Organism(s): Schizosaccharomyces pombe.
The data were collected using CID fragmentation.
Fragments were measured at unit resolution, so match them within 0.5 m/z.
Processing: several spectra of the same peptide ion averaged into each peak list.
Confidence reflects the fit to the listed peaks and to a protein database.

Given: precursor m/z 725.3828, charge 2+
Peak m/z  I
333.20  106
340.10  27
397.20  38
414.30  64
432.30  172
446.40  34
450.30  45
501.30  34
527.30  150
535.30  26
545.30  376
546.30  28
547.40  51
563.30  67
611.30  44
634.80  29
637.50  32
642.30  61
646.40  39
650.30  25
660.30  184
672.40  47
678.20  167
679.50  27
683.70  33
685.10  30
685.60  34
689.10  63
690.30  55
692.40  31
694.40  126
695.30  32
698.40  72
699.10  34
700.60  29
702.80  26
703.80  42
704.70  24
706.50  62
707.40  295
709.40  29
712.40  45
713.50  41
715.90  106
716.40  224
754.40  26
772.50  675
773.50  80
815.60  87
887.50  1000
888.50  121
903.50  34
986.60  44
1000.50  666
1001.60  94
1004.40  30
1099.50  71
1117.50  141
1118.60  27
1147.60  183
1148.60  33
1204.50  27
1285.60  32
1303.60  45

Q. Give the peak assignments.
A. {"333.20": "y(3)", "432.30": "b(5)-H2O", "446.40": "y(4)", "450.30": "b(5)", "535.30": "a(6)", "545.30": "b(6)-H2O", "546.30": "b(6)-H2O isotope", "547.40": "y(5)", "563.30": "b(6)", "646.40": "y(12)++", "650.30": "a(7)", "660.30": "b(7)-H2O", "678.20": "b(7)", "716.40": "precursor-H2O++", "754.40": "y(7)-H2O", "772.50": "y(7)", "773.50": "y(7) isotope", "887.50": "y(8)", "888.50": "y(8) isotope", "903.50": "b(9)", "1000.50": "y(9)", "1001.60": "y(9) isotope", "1004.40": "b(10)", "1099.50": "b(11)-H2O", "1117.50": "b(11)", "1118.60": "b(11) isotope", "1147.60": "y(10)", "1148.60": "y(10) isotope", "1204.50": "b(12)", "1285.60": "b(13)-H2O", "1303.60": "b(13)"}

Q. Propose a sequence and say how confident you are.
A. GTGSFIDPQTLSVK
Conf.: 99%